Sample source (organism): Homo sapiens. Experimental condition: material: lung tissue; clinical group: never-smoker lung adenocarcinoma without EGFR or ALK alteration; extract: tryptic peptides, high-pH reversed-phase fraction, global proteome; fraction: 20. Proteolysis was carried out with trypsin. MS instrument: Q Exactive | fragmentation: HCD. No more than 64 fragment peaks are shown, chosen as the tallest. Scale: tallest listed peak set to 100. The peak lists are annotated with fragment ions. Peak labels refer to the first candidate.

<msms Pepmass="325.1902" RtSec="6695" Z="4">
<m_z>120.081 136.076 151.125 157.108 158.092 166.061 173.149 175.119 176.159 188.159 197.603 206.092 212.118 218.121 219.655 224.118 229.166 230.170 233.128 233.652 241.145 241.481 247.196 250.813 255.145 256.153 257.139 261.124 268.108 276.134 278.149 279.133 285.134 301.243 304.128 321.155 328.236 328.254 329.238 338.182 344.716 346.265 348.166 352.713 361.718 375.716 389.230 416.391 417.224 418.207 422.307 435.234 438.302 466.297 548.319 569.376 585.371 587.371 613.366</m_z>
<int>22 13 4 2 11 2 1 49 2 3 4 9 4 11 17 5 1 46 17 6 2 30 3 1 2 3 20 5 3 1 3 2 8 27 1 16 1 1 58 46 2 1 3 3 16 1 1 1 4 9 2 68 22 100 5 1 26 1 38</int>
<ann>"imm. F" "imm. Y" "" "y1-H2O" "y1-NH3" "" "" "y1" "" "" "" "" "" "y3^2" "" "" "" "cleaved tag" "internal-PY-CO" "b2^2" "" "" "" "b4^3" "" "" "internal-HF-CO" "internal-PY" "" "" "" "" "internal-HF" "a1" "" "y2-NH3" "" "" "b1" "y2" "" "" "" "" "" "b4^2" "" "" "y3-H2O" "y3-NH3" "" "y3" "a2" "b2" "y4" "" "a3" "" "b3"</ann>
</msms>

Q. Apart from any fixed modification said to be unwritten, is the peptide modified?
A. Yes, the peptide carries a TMT 6/10/11-plex tag on the N-terminus.

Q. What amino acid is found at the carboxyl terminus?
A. Arginine (R).

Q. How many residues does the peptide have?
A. The peptide is 8 residues long.

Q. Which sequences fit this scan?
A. [+229.1629]-VHFHLPYR
Confidence: 0.99